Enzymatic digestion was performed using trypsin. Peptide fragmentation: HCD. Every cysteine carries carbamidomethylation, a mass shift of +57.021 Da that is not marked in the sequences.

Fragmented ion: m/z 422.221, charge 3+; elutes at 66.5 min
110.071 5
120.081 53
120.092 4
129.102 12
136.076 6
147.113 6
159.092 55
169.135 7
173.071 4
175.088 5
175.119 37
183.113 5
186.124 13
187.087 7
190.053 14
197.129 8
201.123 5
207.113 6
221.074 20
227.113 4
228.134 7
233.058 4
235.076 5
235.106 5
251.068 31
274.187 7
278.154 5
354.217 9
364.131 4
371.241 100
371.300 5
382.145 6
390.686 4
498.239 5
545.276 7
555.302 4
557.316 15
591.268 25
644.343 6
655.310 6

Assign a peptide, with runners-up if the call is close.
FSM(ox)VQVWPVR
Probability correct: 99%
Could also be: none

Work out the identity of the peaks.
120.08: immonium F | 159.09: immonium W | 169.14: int(PV-CO) | 175.12: y1 | 186.12: y3^2 | 197.13: int(PV) | 207.11: a2 | 228.13: int(VQ) | 235.08: int(SM(ox)) | 235.11: b2 | 274.19: y2 | 354.22: y3-NH3 | 364.13: b3-H2O | 371.24: y3 | 382.15: b3 | 557.32: y4 | 591.27: b5-H2O | 644.34: b6-CH4SO

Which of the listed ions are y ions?
y1, y2, y3 and y4.

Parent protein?
V-type proton ATPase catalytic subunit A (Atp6v1a, P50516, Mus musculus), residues 203 to 212.

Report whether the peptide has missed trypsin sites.
Missed sites: 0.